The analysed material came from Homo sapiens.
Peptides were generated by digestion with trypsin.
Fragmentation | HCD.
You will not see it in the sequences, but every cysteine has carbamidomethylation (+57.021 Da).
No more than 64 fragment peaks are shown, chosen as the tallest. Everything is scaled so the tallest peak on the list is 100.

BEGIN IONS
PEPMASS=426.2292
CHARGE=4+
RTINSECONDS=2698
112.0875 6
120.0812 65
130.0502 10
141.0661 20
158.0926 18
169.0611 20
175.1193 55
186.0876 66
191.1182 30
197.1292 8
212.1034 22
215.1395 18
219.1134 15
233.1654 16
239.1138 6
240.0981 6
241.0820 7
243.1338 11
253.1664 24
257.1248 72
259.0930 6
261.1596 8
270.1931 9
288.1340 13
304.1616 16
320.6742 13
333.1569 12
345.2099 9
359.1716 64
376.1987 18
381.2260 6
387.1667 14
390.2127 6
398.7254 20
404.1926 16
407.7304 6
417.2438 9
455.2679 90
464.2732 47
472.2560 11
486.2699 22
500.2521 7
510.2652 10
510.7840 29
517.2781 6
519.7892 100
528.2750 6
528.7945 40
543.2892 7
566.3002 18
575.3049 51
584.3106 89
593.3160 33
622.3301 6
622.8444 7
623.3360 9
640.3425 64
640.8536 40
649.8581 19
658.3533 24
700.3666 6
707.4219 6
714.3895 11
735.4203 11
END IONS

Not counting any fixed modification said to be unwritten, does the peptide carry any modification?
No, none.

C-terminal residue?
R, that is, arginine.

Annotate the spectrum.
112.0875  R-NH3 immonium
120.0812  F immonium
158.0926  a2
169.0611  b2-NH3
175.1193  y1
186.0876  b2
191.1182  AF-CO internal
215.1395  LE-CO internal
219.1134  AF internal
233.1654  FL-CO internal
239.1138  b3-H2O
240.0981  b3-NH3
241.0820  EE-H2O internal
243.1338  LE internal
257.1248  b3
259.0930  EE internal
261.1596  FL internal
270.1931  LR internal
304.1616  y2
320.6742  y6-H2O²⁺
333.1569  NAF internal
376.1987  a4
387.1667  b4-NH3
398.7254  y7-H2O²⁺
404.1926  b4
407.7304  y7²⁺
417.2438  y3
455.2679  y8-H2O²⁺
464.2732  y8²⁺
486.2699  y4-H2O
500.2521  b5-NH3
517.2781  b5
519.7892  y9-H2O²⁺
528.2750  EELR internal
528.7945  y9²⁺
543.2892  y5-H2O
584.3106  y10-H2O²⁺
593.3160  y10²⁺
640.3425  y6-H2O
640.8536  y11-H2O²⁺
649.8581  y11²⁺
658.3533  y6
714.3895  y12-H2O²⁺

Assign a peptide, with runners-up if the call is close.
1. ANAFLEELRPGSLER - 99%

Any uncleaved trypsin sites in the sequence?
Missed sites: 0.

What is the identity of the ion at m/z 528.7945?
m/z 528.7945 is y9²⁺: the last 9 residues (ELRPGSLER), charge 2+.

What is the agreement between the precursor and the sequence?
Theoretical m/z = 426.2284, thus error = +1.8 ppm.

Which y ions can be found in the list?
y1, y2, y3, y6, y7, y8, y9, y10 and y11.